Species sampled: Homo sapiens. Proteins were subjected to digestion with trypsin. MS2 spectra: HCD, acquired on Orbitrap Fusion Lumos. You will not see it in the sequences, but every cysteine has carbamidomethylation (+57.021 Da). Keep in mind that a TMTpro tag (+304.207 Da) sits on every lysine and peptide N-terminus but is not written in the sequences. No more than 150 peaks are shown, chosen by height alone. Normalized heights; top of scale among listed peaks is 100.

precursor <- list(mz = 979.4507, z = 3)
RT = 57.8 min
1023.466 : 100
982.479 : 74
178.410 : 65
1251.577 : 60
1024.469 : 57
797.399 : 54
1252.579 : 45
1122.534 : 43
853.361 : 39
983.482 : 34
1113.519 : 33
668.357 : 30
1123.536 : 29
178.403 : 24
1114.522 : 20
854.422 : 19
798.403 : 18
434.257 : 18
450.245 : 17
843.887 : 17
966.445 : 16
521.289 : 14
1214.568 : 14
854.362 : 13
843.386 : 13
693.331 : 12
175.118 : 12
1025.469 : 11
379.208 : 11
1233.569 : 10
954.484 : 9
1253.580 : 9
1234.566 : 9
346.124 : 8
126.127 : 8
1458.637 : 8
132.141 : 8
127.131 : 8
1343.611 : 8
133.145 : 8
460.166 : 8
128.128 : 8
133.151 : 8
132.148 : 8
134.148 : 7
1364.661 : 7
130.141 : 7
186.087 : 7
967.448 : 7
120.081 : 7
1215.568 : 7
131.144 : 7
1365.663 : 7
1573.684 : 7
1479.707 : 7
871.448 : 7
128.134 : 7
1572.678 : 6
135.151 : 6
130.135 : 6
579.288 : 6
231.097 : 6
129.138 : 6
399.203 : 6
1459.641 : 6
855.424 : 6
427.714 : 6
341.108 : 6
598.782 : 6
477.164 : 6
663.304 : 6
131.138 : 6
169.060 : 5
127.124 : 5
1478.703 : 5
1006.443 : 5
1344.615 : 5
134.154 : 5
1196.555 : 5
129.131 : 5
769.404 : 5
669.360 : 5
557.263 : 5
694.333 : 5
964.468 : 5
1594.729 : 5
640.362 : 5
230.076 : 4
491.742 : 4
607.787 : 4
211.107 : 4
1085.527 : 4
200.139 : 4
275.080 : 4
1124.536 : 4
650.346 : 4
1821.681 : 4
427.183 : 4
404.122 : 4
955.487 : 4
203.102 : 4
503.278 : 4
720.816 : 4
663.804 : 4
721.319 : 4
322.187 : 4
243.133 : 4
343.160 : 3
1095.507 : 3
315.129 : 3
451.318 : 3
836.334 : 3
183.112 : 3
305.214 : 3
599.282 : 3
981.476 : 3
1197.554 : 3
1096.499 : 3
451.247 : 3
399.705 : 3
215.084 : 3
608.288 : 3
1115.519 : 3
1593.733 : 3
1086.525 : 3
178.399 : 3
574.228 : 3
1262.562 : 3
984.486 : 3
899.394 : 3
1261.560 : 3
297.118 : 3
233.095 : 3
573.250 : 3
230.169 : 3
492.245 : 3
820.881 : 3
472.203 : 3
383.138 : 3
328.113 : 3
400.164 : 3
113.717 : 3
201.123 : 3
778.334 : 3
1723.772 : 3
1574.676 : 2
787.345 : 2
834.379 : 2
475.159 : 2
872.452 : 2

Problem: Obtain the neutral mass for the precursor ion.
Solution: The expression (m/z − 1.00728) × 3 evaluates to 2935.330 Da.

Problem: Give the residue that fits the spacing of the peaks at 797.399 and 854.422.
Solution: A gap of 57.023 fits glycine (G), residue mass 57.021.

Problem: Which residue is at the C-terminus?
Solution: Residue: arginine (R).

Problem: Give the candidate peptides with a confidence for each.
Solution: ESFEGQMTEDNIEVGICNEAGFR
Confidence in the match: almost certain

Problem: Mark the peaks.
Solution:
175.118  y1
322.187  y2
379.208  y3
450.245  y4
579.288  y5
693.331  y6
853.361  y7
427.183  y7^2+
966.445  y8
1023.466  y9
1122.534  y10
1251.577  y11
1364.661  y12
1478.703  y13
1593.733  y14
434.257  b1
521.289  b2
668.357  b3
797.399  b4
854.422  b5
982.479  b6
1113.519  b7
1214.568  b8
1343.611  b9
1458.637  b10
1572.678  b11
836.334  y7-NH3
1006.443  y9-NH3
1233.569  y11-H2O
503.278  b2-H2O
650.346  b3-H2O
964.468  b6-H2O
1095.507  b7-H2O
1196.555  b8-H2O
640.362  a3
769.404  a4
954.484  a6
1085.527  a7
186.087  internal GQ
203.102  internal TE-CO
215.084  internal MT-H2O
230.076  internal DN
231.097  internal TE
233.095  internal MT
243.133  internal IE
275.080  internal CN
297.118  internal EGQ-H2O
315.129  internal EGQ
328.113  internal TED-H2O
343.160  internal DNI
346.124  internal TED
404.122  internal CNE
460.166  internal TEDN
472.203  internal EDNI
475.159  internal CNEA
477.164  internal MTED
120.081  imm. F
305.214  cleaved tag
126.127  tag reporter
127.124  tag reporter
127.131  tag reporter
128.128  tag reporter
128.134  tag reporter
129.131  tag reporter
129.138  tag reporter
130.135  tag reporter
130.141  tag reporter
131.138  tag reporter
131.144  tag reporter
132.141  tag reporter
132.148  tag reporter
133.145  tag reporter
133.151  tag reporter
134.148  tag reporter
134.154  tag reporter
135.151  tag reporter
451.247  y4 isotope
669.360  b3 isotope
694.333  y6 isotope
798.403  b4 isotope
854.362  y7 isotope
855.424  b5 isotope
955.487  a6 isotope
967.448  y8 isotope
983.482  b6 isotope
984.486  b6 2nd isotope
1024.469  y9 isotope
1025.469  y9 2nd isotope
1086.525  a7 isotope
1114.522  b7 isotope
1115.519  b7 2nd isotope
1123.536  y10 isotope
1124.536  y10 2nd isotope
1197.554  b8-H2O isotope
1215.568  b8 isotope
1234.566  y11-H2O isotope
1252.579  y11 isotope
1253.580  y11 2nd isotope
1344.615  b9 isotope
1365.663  y12 isotope
1459.641  b10 isotope
1479.707  y13 isotope
1573.684  b11 isotope
1574.676  b11 2nd isotope
1594.729  y14 isotope

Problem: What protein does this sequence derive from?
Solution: Proteasome subunit alpha type-2 (PSMA2, P25787), residues 197 to 219.